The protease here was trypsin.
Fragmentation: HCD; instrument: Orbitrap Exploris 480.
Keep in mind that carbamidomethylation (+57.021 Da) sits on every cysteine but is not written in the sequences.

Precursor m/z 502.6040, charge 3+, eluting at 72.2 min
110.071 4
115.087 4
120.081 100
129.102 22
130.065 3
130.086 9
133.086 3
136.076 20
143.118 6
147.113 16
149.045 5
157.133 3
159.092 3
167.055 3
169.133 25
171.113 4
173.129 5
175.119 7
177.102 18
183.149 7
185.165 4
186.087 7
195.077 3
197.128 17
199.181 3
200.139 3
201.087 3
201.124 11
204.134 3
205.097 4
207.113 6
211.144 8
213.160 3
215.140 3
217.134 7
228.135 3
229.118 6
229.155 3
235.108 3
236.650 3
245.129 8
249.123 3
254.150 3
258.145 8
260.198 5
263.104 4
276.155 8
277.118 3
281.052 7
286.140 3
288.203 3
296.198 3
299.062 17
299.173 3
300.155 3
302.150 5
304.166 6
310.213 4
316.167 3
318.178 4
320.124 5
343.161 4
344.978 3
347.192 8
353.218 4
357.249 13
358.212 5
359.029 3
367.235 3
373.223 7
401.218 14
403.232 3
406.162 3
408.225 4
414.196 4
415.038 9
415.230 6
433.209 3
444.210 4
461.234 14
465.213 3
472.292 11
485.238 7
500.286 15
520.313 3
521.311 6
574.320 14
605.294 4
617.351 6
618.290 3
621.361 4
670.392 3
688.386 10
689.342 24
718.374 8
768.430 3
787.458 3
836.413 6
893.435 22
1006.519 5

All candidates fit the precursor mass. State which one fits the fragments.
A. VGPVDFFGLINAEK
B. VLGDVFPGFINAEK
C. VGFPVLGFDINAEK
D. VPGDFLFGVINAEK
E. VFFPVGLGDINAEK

C - VGFPVLGFDINAEK. The b and y ions that match come to 7 for A, 6 for B, 13 for C, 7 for D and 6 for E.

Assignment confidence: confident
Marked peaks:
147.11  y1 +K
276.16  y2 +E
347.19  y3 +A
461.23  y4 +N
574.32  y5 +I
689.34  y6 +D
836.41  y7 +F
893.44  y8 +G
1006.52  y9 +L
304.17  b3 +VGF
401.22  b4 +P
500.29  b5 +V
670.39  b7 +LG
130.09  y1-NH3
258.15  y2-H2O
444.21  y4-NH3
129.10  a2
373.22  a4
472.29  a5
299.17  internal INA
302.15  internal GFP
310.21  internal PVL
318.18  internal LGF
320.12  internal GFD
343.16  internal DIN
367.24  internal PVLG
414.20  internal DINA
433.21  internal LGFD
120.08  immonium F